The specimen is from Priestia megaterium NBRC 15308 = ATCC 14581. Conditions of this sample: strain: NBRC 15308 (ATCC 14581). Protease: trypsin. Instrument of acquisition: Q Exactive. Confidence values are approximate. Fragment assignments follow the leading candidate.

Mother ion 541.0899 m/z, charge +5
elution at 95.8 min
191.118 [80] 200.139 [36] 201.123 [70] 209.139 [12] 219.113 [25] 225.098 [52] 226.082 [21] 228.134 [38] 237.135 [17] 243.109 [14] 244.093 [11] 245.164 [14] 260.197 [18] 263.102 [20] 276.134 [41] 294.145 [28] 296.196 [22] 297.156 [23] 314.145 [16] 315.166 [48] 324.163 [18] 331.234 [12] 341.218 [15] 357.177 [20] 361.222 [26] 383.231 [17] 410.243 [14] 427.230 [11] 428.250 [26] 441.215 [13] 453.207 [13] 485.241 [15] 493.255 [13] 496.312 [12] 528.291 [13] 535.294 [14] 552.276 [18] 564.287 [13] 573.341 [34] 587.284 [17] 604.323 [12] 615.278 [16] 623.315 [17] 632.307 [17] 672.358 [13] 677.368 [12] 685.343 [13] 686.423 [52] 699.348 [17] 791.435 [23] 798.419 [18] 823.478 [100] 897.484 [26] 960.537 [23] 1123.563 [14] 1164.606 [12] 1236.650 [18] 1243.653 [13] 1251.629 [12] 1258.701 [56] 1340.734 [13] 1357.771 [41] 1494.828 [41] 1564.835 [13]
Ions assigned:
* 823.48 = y7
* 191.12 = a2
* 1258.70 = y11
* 686.42 = y6
* 276.13 = b3
* 1494.83 = y13
* 1357.77 = y12
* 573.34 = y5
* 219.11 = b2
* 791.44 = y14++
* 960.54 = y8
* 357.18 = IEN internal
* 260.20 = y2
* 632.31 = b6
* 615.28 = b6-NH3
* 314.15 = NQA internal
* 1340.73 = y12-NH3
* 453.21 = DISH internal
* 493.26 = HINQ internal
* 1564.84 = y14-NH3
* 331.23 = y3
* 427.23 = INQA internal
Suggested sequence: AFGIENLFDISHVALNHHINQALK
Assignment confidence: confident, 99%
Modified residues: none | Formula: C123H189N35O34 | Calculated monoisotopic mass: 2700.4136 Da | Matched intensity: 44% | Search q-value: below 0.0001 | From protein: Protein translocase subunit SecA (secA, A0A0B6AHV7) | Residues: 272-295 | Residues the ladder does not order: A1-F2, I4-N6, L7-I10, A14-N16, N20-Q21, L23-K24